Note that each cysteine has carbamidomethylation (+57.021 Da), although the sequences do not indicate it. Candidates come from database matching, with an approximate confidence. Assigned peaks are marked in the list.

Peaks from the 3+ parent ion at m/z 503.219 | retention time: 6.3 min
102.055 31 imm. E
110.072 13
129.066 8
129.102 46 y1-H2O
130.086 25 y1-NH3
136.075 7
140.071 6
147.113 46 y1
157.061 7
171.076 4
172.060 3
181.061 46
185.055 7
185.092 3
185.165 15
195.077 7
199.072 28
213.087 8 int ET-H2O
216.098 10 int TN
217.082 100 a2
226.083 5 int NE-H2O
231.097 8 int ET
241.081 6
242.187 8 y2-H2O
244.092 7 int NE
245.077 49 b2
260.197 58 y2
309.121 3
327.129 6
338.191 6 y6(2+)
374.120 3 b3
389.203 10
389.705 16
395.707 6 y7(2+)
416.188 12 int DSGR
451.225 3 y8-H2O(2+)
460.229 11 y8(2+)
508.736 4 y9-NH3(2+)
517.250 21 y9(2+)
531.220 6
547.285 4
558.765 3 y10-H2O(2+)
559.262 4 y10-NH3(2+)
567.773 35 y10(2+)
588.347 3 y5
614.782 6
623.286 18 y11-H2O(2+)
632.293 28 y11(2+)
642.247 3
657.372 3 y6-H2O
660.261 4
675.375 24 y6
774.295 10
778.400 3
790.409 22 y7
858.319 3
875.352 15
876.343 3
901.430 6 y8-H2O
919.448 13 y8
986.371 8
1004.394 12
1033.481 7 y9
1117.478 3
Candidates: {"DEETNEDSGRDLK": 0.90}
Intensity explained: 70% | From protein: Erbin (ERBIN, Q96RT1) | Taxon: Homo sapiens | Residues the ladder does not order: D1-E2, G9-D11

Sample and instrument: Sample origin: Homo sapiens. The sample: method: Q Exactive, LC-MS/MS. For digestion, trypsin was used. Fragmentation was done with HCD.